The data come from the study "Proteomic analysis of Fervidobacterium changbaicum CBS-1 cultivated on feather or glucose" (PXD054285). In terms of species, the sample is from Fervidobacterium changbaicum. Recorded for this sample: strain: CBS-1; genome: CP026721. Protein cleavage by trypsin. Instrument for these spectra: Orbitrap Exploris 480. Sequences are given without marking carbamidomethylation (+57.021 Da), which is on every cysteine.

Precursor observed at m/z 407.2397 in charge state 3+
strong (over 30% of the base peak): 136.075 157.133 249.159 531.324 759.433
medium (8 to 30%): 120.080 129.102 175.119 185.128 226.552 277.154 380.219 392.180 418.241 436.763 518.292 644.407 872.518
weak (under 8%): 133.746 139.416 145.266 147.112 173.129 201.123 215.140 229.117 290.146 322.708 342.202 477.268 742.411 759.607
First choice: AIYLDILKDR
How sure: 0.99
Alternative assignments: nothing close
Mods: none
Molecular formula: C56H94N14O16
Calculated mass: 1218.6972 Da
Mass error: +0.0 ppm
Matched intensity: 90%
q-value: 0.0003
From protein: Isoleucine--tRNA ligase (ileS, A0ABX5QSI5)
Precursor neutral mass: 1218.697 Da
Peptide ends: one end was not made by the enzyme
Peak assignments: 136.075 (imm. Y), 157.133 (a2), 175.119 (y1), 185.128 (b2), 201.123 (int LD-28), 229.117 (int LD), 249.159 (int IY-28), 277.154 (int IY), 290.146 (y2), 322.708 (y5^2), 342.202 (int LDI), 380.219 (y6^2), 392.180 (int YLD), 418.241 (y3), 436.763 (y7^2), 518.292 (y8^2), 531.324 (y4), 644.407 (y5), 742.411 (y6-17), 759.433 (y6), 872.518 (y7)